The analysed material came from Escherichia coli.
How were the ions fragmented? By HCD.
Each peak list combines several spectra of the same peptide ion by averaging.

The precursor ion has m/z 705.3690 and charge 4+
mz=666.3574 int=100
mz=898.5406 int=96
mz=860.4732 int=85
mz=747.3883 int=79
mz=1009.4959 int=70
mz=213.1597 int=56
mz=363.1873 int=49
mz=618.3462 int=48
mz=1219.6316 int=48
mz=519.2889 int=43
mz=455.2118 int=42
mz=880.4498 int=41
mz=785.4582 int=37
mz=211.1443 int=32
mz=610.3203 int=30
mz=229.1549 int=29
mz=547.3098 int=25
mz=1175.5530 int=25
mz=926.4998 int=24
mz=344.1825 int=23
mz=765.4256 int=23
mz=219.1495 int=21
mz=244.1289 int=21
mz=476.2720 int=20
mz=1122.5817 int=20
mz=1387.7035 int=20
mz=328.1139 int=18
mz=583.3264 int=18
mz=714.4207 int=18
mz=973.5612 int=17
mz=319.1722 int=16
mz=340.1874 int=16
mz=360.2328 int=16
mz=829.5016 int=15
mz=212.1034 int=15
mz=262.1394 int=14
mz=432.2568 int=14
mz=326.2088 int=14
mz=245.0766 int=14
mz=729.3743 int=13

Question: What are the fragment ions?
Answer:
y_2 +DK 262.14
y_3 +T 363.19
y_4 +I 476.27
y_5 +A 547.31
y_6 +A 618.35
y_7 +E 747.39
y_8 +I 860.47
y_9 +L 973.56
b_2 +IV 213.16
b_3 +F 360.23
b_7 829.50
b_12 1387.70
y_2-H2O 244.13
y_7-H2O 729.37
y_16-H2O^2 880.45
b_22-H2O^2 1219.63
DE internal 245.08
ETL internal 344.18

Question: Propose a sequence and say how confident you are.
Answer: IVFVDVRPDTMNIDETLIEAAITDK, probability 0.99

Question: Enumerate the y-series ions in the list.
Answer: y2, y3, y4, y5, y6, y7, y8 and y9.